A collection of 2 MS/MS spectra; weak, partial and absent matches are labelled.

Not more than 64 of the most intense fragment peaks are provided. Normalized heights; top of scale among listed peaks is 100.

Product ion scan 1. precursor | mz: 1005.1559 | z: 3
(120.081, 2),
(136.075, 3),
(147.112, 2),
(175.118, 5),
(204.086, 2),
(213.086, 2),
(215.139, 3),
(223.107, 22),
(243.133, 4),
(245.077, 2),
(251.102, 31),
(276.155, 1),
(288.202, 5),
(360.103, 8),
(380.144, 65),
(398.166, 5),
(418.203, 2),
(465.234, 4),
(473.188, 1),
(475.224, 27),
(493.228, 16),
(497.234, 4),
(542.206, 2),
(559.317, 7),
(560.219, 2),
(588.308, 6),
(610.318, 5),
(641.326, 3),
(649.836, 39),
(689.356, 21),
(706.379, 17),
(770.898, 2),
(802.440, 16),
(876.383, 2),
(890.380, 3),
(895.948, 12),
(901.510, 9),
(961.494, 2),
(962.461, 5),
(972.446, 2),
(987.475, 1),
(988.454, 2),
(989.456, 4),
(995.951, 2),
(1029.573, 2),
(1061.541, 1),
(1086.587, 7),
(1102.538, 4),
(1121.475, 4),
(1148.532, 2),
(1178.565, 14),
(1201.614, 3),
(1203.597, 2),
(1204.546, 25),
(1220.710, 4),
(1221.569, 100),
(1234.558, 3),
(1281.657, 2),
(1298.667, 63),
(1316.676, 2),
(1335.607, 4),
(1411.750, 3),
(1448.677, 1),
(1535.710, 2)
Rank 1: (carb)-MAMAASSSSVEKSYELPDGQVITIGNER (confidence 90%)
Modifications: carbamylation on the N-terminus
Calculated mass: 3012.4169 Da
Matched intensity: 67%
Bond coverage: 14 of 27
Order not shown by the fragments: M1-K12, S13-Y14, N26-E27
Fragment annotation:
  175.118 y1
  418.203 y3
  475.224 y4
  588.308 y5
  689.356 y6
  802.440 y7
  901.510 y8
  1029.573 y9
  1086.587 y10
  1201.614 y11
  1298.667 y12
  649.836 y12²⁺
  1411.750 y13
  706.379 y13²⁺
  770.898 y14²⁺
  895.948 y16²⁺
  641.326 y12-NH3²⁺
  1204.546 b23-H2O²⁺
  213.086 int PD
  215.139 int IT
  223.107 int SY-CO
  243.133 int EL
  251.102 int SY
  380.144 int SYE
  398.166 int PDGQ
  493.228 int SYEL
  497.234 int PDGQV
  610.318 int PDGQVI
  136.075 imm(Y)

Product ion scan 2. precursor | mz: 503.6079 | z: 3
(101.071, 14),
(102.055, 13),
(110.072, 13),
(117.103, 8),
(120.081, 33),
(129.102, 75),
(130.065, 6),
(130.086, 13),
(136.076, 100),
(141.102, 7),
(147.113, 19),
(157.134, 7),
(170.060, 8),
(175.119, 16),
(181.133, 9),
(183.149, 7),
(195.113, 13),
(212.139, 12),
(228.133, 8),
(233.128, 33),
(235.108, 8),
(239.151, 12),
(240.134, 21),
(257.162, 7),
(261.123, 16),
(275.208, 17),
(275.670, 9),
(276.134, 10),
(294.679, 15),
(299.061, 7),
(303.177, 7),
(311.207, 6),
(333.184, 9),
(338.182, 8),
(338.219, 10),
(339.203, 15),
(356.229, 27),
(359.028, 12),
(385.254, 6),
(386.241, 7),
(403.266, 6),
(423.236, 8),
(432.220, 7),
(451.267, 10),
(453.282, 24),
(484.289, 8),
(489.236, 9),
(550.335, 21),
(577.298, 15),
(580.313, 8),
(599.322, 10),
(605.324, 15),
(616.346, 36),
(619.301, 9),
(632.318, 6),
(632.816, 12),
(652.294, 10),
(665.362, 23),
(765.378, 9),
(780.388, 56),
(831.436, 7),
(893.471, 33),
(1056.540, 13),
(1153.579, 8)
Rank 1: KVQPYLDDFQKK (confidence 75%); else KQVPYLDDFQKK (confidence 20%)
The order of two neighbouring residues is in doubt.
Fragment annotation (first sequence):
  147.113 y1
  275.208 y2
  403.266 y3
  550.335 y4
  275.670 y4²⁺
  665.362 y5
  333.184 y5²⁺
  780.388 y6
  893.471 y7
  1056.540 y8
  1153.579 y9
  577.298 y9²⁺
  356.229 b3
  453.282 b4
  616.346 b5
  129.102 y1-H2O
  130.086 y1-NH3
  385.254 y3-H2O
  386.241 y3-NH3
  632.318 y10-H2O²⁺
  632.816 y10-NH3²⁺
  338.219 b3-H2O
  339.203 b3-NH3
  599.322 b5-NH3
  228.133 int VQ
  233.128 int PY-CO
  257.162 int QK
  261.123 int PY
  276.134 int FQ
  489.236 int PYLD
  101.071 imm(Q)
  120.081 imm(F)
  136.076 imm(Y)

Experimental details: The sample is from Homo sapiens. The data were collected using HCD fragmentation.